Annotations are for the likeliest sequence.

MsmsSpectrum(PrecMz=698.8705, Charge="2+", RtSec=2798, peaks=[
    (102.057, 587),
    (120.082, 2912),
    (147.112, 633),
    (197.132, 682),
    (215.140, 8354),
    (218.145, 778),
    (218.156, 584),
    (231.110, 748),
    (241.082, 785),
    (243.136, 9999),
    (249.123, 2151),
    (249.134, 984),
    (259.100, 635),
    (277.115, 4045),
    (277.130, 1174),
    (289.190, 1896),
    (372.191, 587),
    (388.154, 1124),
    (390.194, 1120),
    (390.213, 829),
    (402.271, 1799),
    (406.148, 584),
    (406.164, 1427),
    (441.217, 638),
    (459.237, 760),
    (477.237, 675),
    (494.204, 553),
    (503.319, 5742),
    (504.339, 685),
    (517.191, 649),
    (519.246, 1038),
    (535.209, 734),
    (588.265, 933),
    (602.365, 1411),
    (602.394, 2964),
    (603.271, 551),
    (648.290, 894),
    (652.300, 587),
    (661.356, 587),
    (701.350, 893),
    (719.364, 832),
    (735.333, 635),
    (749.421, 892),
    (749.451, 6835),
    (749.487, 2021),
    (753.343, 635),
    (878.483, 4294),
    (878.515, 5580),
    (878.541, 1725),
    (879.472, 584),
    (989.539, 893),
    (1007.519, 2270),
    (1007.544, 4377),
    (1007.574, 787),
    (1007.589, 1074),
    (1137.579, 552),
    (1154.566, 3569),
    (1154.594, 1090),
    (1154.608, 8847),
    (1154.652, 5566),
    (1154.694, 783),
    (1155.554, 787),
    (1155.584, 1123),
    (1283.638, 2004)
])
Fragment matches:
mz,ion
147.112,y1
289.190,y3
402.271,y4
503.319,y5
602.394,y6
749.451,y7
878.483,y8
1007.544,y9
1154.608,y10
1283.638,y11
243.136,b2
519.246,b4
648.290,b5
989.539,y9-H2O
1137.579,y10-NH3
372.191,b3-H2O
215.140,a2
406.164,internal EFE
477.237,internal EFVT
120.082,immonium F
Assignment: LEFEEFVTLAAK (confidence 99%)
Modified residues: none | Molecular formula: C66H101N13O20 | Calculated mass: 1395.7286 Da | Error: -1.5 ppm | Explained intensity: 54% | Bonds covered: 10 of 11 | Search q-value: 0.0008

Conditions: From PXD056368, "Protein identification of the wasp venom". Descriptive proteome analysis of the venom of the wasp Vespa mandarinia, alongside peptidome and metabolome analyses, to catalogue venom proteins, toxic peptides and bioactive metabolites. This dataset has a single proteomics run and no comparison groups. Conditions of this sample: organism: Vespa mandarinia; material: venom sac (female wasp); extract: acetone-precipitated protein, SDS-PAGE in-gel tryptic digest. Digestion protease: trypsin. Instrument | TripleTOF 5600+.